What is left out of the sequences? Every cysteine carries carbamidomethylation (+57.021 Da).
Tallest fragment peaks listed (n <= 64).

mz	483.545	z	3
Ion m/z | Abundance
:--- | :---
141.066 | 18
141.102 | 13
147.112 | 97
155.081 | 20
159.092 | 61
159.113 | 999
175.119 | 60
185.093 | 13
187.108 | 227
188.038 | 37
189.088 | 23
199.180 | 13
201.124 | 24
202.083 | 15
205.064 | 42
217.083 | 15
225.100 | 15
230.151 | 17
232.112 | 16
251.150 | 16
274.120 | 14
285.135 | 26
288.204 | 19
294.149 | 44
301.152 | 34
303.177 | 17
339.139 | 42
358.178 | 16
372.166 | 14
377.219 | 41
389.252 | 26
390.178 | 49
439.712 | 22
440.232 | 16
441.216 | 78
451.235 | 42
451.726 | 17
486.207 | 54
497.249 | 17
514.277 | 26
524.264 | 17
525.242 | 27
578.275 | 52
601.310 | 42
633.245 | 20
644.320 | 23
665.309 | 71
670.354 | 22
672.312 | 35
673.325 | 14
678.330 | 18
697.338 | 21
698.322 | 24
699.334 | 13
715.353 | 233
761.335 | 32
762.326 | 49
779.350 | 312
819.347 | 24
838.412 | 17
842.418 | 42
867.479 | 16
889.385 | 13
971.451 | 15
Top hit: GM[Oxidation]WSEGN[Deamidated]GSHTIR (favoured)
Precursor neutral mass: 1447.613 Da
Fragment matches:
175.119 → y1
288.204 → y2
389.252 → y3
670.354 → y6
842.418 → y8
971.451 → y9
205.064 → b2
141.066 → b2-CH4SO
159.092 → imm. W

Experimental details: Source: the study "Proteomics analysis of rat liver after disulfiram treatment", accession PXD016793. Origin (species): Rattus norvegicus. Conditions of this sample: strain: Sprague-Dawley; material: liver; treatment: none (standard diet alone); dose: 0 mg/kg body weight; medium: standard diet; time: 12 weeks. Proteins were subjected to digestion with trypsin. Instrument used: Q Exactive. Fragmentation used: HCD.